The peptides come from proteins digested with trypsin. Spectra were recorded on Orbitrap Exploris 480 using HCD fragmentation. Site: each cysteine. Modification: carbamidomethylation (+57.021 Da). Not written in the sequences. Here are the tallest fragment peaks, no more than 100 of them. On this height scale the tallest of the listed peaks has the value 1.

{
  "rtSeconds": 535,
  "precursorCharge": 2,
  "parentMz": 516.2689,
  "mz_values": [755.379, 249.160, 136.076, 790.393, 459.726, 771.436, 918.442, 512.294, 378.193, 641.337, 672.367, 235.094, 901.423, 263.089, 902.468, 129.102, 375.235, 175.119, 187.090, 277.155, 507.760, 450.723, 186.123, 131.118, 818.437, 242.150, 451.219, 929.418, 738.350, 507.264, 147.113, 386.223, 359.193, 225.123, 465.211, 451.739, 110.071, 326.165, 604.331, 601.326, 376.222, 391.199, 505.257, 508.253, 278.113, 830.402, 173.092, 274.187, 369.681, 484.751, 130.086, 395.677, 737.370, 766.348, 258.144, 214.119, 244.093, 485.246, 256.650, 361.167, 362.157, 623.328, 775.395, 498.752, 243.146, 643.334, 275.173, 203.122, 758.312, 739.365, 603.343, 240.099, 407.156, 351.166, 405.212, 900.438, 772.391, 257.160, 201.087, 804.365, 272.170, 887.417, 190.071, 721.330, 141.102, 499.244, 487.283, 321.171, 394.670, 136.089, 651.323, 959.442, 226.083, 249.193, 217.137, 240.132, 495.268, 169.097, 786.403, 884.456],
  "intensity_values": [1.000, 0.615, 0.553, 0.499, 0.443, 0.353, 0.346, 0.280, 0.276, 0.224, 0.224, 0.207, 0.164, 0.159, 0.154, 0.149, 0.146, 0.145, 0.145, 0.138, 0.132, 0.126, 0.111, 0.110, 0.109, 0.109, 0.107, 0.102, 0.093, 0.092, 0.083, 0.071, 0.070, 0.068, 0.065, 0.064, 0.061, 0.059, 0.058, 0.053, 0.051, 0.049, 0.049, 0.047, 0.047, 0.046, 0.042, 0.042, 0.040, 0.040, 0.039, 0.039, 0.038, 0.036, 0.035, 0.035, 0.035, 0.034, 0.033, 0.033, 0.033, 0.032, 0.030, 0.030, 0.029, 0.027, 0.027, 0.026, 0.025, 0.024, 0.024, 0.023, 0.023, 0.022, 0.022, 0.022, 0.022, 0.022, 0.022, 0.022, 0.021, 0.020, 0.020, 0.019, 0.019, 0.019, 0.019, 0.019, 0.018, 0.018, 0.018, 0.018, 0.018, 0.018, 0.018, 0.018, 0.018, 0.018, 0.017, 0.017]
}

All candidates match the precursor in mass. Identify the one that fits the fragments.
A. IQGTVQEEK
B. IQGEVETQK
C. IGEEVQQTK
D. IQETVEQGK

B, peptide IQGEVETQK. The b and y ions that match come to 5 for A, 9 for B, 5 for C and 5 for D.

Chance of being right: 90%
Marked peaks:
ion	m/z
y7	790.393
y8(2+)	459.726
y8	918.442
y8-NH3	901.423
y1-H2O	129.102
p-NH3(2+)	507.760
y8-H2O(2+)	450.723
b2	242.150
y8-NH3(2+)	451.219
p-H2O(2+)	507.264
y1	147.113
y3-NH3	359.193
b2-NH3	225.123
y5	604.331
y3	376.222
y4	505.257
y1-NH3	130.086
y2-NH3	258.144
y2	275.173
b7-H2O	739.365
y8-H2O	900.438
y7-H2O	772.391
y2-H2O	257.160
Apparently also in the isolation window: MMVANKPDK (2+, m/z 517.26): b2 263.089, b3 362.157, y5 601.326, y6 672.367, y7 771.436, b8 887.417